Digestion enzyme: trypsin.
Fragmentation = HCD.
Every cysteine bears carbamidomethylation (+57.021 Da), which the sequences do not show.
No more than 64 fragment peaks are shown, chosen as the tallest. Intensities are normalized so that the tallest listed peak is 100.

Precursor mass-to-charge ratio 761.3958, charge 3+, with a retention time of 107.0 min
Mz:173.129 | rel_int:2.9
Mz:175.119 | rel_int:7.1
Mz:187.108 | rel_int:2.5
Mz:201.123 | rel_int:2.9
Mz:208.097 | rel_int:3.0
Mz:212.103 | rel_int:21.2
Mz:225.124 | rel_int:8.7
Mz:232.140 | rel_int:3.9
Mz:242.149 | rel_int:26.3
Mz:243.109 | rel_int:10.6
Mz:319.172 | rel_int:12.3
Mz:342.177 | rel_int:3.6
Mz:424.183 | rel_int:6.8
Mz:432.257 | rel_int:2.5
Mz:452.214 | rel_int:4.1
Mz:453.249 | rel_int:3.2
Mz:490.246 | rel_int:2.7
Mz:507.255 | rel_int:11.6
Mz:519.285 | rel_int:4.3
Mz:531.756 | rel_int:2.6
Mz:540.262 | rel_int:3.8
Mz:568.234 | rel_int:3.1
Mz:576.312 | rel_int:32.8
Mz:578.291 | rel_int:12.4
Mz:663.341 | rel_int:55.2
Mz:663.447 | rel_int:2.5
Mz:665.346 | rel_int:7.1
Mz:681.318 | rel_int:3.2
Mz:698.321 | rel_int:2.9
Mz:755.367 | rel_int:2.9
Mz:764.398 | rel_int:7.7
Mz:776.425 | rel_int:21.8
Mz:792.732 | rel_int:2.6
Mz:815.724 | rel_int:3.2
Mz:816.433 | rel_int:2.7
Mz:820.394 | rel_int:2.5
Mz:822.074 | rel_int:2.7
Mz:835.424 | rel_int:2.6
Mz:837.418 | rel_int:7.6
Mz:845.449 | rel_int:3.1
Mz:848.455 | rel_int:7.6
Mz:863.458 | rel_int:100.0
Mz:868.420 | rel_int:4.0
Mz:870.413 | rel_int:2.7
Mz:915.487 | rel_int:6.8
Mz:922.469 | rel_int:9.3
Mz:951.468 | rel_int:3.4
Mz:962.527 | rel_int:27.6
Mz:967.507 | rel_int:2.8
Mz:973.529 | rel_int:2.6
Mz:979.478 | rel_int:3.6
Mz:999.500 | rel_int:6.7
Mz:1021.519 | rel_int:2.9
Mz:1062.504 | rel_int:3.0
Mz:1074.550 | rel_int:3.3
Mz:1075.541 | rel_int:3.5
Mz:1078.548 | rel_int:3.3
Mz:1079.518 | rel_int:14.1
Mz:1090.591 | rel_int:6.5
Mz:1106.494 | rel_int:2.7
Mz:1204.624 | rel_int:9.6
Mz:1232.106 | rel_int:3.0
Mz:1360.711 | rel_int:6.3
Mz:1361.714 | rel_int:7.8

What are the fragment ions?
175.119 (y1) | 232.140 (y2) | 319.172 (y3) | 432.257 (y4) | 519.285 (y5) | 576.312 (y6) | 663.341 (y7) | 776.425 (y8) | 863.458 (y9) | 962.527 (y10) | 1090.591 (y11) | 1204.624 (y12) | 1360.711 (y14) | 915.487 (y19^2) | 242.149 (b2) | 453.249 (b4) | 922.469 (b9) | 979.478 (b10) | 1078.548 (b11) | 845.449 (y9-H2O) | 225.124 (b2-NH3) | 173.129 (internal SI-CO) | 187.108 (internal VS) | 201.123 (internal SI) | 212.103 (internal PN) | 243.109 (internal NQ) | 342.177 (internal VNQ) | 424.183 (internal PNPD) | 568.234 (internal PNPDGS) | 1361.714 (y14 iso1)

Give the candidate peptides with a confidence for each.
LQPNPDGSIGVNQVSLSGSISGR, 0.99

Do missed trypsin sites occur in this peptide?
No.

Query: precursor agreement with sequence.
The mass error is -0.3 ppm, as the calculated m/z is 761.3960.